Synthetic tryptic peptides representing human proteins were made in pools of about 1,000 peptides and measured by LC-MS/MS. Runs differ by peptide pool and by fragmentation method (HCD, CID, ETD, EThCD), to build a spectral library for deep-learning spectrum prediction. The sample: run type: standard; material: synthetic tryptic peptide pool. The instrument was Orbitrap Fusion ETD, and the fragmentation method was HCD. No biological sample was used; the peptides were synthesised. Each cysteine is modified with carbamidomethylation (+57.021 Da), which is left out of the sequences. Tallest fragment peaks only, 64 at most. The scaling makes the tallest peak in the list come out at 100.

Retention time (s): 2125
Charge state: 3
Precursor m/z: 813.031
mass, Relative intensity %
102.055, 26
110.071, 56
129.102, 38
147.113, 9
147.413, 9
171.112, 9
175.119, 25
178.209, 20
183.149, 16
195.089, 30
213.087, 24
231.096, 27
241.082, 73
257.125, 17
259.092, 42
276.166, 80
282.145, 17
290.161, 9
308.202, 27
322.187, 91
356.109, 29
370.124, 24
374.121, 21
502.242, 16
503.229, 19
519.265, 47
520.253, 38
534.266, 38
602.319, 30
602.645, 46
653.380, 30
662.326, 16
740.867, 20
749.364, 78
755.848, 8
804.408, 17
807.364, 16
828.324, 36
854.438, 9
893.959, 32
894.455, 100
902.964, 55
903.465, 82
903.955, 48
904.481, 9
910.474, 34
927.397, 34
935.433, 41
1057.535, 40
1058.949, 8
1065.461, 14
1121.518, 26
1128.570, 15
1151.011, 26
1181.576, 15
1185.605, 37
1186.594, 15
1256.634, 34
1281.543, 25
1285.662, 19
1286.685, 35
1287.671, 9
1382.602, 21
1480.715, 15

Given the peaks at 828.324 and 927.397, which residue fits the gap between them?
The step is 99.073; valine (V) has residue mass 99.068 and matches it.

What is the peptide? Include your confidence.
HGLSGSCEVKTCWWSQPDFR (high)

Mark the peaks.
102.055: imm(E); 110.071: imm(H); 175.119: y(1); 195.089: b(2); 290.161: b(3)-18; 322.187: y(2); 534.266: y(4); 662.326: y(5); 749.364: y(6); 755.848: y(11)^2; 807.364: precursor-17^3; 828.324: b(8); 927.397: b(9); 935.433: y(7); 1065.461: y(17)^2; 1121.518: y(8); 1281.543: y(9); 1382.602: y(10)